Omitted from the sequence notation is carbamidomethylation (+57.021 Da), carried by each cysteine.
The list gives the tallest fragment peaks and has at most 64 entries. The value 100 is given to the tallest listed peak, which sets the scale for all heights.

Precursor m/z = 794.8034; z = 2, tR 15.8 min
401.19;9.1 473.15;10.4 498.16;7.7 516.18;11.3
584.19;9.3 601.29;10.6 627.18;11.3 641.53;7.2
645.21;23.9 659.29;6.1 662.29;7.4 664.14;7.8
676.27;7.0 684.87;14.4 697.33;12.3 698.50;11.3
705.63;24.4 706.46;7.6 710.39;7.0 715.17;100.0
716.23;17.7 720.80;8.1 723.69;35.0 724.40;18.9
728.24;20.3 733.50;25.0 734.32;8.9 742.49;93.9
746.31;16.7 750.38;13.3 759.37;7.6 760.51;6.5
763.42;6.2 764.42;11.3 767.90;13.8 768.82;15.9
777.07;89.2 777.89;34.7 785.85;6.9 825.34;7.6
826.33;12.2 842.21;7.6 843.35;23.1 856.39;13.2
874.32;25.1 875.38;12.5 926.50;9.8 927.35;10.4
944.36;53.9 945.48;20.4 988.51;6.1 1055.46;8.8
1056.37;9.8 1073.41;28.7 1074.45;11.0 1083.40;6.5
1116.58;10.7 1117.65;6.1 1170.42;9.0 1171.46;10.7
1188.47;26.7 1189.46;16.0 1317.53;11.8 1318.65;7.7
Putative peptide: AAEEDETQNQHDDS
Confidence: 99%
Mods: none
Formula: C60H89N19O32
Calculated mass: 1587.5921 Da
Precursor error: +0.1 ppm
Bond coverage: 12 of 13
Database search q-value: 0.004
Taxon: Homo sapiens
Measured neutral mass: 1587.592 Da
Stretches of unproven order: H11-D12
Labelled peaks:
473.15  y4
601.29  y5
715.17  y6
843.35  y7
944.36  y8
1073.41  y9
1188.47  y10
1317.53  y11
659.29  y11 2+
723.69  y12 2+
759.37  y13 2+
401.19  b4
516.18  b5
645.21  b6
746.31  b7
874.32  b8
988.51  b9
1116.58  b10
684.87  b12 2+
742.49  b13 2+
584.19  y5-NH3
825.34  y7-H2O
826.33  y7-NH3
927.35  y8-NH3
1056.37  y9-NH3
1170.42  y10-H2O
1171.46  y10-NH3
498.16  b5-H2O
627.18  b6-H2O
728.24  b7-H2O
856.39  b8-H2O
785.85  parent-H2O 2+
716.23  y6 isotope
875.38  b8 isotope
945.48  y8 isotope
1074.45  y9 isotope
1117.65  b10 isotope
1189.46  y10 isotope
1318.65  y11 isotope

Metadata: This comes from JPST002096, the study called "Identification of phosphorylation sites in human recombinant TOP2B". Biological source: Homo sapiens. Sample details: strain: HEK293 (protein source); material: recombinant deubiquitinated TOP2B protein, gel band; method: nano C18 LC-MS/MS, LTQ-Orbitrap Velos Pro, CID top-10. Digestion protease: trypsin. How were the ions fragmented? By CID. Fragments were measured at unit resolution, so match them within 0.5 m/z.